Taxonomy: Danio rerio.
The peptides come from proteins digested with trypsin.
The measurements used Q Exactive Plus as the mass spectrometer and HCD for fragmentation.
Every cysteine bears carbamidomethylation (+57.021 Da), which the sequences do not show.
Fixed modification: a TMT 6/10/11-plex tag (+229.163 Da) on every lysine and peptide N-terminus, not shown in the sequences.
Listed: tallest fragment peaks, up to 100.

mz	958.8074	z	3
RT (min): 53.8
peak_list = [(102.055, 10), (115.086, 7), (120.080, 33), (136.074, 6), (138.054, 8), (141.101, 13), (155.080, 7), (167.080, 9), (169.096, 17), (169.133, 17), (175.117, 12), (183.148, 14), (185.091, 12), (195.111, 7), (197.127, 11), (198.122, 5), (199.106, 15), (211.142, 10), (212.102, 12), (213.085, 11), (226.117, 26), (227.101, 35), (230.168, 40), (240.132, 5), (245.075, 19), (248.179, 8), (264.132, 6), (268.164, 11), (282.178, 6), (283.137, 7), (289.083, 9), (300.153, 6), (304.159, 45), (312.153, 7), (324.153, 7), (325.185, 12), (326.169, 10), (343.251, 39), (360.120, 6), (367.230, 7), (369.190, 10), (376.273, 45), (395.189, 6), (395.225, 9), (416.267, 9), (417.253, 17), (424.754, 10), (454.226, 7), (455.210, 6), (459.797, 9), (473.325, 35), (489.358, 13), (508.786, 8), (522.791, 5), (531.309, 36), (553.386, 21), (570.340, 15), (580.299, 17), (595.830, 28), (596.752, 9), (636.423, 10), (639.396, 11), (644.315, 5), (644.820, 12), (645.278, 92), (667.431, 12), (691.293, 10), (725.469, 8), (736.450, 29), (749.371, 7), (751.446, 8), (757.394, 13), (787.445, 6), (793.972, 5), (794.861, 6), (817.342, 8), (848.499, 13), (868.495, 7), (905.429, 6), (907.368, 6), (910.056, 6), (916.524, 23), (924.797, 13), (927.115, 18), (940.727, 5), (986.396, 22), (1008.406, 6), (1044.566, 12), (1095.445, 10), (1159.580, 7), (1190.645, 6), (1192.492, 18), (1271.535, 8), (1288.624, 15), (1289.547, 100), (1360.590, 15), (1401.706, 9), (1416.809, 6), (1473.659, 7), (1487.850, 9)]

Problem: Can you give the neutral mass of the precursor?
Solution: Multiplying (m/z − 1.00728) by 3 gives a neutral mass of 2873.400 Da.

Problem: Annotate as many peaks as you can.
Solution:
y1: 175.117
y2: 304.159
y6: 691.293
y8: 907.368
y9: 1008.406
y10: 1095.445
y11: 1192.492
y11^2+: 596.752
y12: 1289.547
y12^2+: 645.278
y13: 1360.590
y14: 1473.659
b1: 343.251
b3: 553.386
b4: 667.431
b7: 1044.566
b8: 1159.580
b9: 1288.624
b10: 1401.706
y12-H2O: 1271.535
b5-H3PO4: 736.450
b9-H3PO4: 1190.645
b11-H3PO4: 1416.809
b12-H3PO4: 1487.850
int(LAP): 282.178
int(PIN): 325.185
int(PLD): 326.169
int(PLDE): 455.210
imm E: 102.055
intact tag: 230.168

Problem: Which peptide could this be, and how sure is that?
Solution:
1. LPINS[Phospho]PLDELLAPPSTSEGQSDER (prob. 99%)

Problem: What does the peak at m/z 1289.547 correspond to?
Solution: Assignment for m/z 1289.547: y12, i.e. the last 12 residues (PPSTSEGQSDER), charge 1+.